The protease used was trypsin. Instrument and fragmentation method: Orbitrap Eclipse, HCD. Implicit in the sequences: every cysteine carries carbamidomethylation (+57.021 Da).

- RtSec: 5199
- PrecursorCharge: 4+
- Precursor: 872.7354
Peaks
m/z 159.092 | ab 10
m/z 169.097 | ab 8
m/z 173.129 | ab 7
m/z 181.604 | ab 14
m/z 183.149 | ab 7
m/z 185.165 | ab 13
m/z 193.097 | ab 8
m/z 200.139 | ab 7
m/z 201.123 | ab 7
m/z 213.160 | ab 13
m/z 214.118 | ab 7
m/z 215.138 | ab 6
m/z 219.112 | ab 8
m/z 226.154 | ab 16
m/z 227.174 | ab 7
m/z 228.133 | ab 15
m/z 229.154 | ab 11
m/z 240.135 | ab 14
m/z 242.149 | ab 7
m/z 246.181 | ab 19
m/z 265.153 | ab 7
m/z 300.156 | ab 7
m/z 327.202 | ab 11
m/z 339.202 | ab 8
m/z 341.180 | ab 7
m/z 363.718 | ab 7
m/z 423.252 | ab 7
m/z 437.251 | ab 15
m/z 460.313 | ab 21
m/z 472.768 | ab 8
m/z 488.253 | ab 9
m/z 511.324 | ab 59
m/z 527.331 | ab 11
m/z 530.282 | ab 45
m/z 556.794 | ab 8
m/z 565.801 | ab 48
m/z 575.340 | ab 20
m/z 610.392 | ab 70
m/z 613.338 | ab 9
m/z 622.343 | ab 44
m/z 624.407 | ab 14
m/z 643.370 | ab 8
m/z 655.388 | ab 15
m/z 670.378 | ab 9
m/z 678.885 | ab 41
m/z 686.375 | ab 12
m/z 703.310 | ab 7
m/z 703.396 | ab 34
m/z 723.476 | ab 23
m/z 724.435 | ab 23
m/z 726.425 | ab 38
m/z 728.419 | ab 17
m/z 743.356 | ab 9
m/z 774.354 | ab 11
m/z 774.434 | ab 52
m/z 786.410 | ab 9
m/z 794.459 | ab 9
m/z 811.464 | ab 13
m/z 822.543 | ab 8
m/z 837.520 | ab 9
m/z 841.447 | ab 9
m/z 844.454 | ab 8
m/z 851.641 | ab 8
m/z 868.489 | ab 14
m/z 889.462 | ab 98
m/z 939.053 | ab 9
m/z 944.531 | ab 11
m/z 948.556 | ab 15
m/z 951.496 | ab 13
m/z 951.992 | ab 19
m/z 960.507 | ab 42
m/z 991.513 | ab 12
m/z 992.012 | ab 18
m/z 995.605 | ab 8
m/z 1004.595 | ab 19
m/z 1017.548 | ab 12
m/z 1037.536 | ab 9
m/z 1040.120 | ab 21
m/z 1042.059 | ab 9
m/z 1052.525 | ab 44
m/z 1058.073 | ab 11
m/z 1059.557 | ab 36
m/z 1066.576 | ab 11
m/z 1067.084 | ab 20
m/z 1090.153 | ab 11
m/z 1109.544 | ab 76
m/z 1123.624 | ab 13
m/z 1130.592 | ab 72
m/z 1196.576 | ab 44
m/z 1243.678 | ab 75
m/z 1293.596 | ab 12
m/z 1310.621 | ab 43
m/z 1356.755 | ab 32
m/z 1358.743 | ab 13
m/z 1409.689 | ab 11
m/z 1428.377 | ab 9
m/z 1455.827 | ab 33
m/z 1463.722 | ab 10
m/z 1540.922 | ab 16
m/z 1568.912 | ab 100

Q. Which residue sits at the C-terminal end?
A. K (lysine).

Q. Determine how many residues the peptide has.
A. The peptide has 33 residues.

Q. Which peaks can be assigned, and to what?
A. y2 +VK (246.181); y4 +TI (460.313); y5 +D (575.340); y6 +Q (703.396); y7 +A (774.434); y8 +D (889.462); y9 +Y (1052.525); y10 +G (1109.544); y11 +S (1196.576); y12 +N (1310.621); y13 +V (1409.689); y18++ (960.507); y20++ +VI (1066.576); b5 (527.331); b6 +Q (655.388); b7 +A (726.425); b7++ (363.718); b8++ +F (437.251); b9 +A (944.531); b9++ (472.768); b10 +D (1059.557); b10++ (530.282); b11 +A (1130.592); b11++ (565.801); b12 +L (1243.678); b12++ (622.343); b13 +L (1356.755); b13++ (678.885); b14 +V (1455.827); b14++ (728.419); b15 +I (1568.912); b19++ (1004.595); b20++ +A (1040.120); y2-NH3 (229.154); y6-NH3 (686.375); y12-NH3 (1293.596); y18-H2O++ (951.496); y18-NH3++ (951.992); y20-NH3++ (1058.073); b11-H2O++ (556.794); b12-H2O++ (613.338); b13-NH3++ (670.378); b18-H2O++ (939.053); a15 (1540.922); int. LV-CO (185.165); int. VQ-CO (200.139); int. LV (213.160); int. VN (214.118); int. TL (215.138); int. AF (219.112); int. PK (226.154); int. LL (227.174); int. VQ (228.133); int. DAL (300.156); int. PKT (327.202); int. PKTLA (511.324); int. PKTLAV (610.392); y20++ iso1 (1067.084)

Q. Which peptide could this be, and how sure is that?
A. SRLAVQAFADALLVIPKTLAVNSGYDAQDTIVK
Estimated confidence: very strong, 99%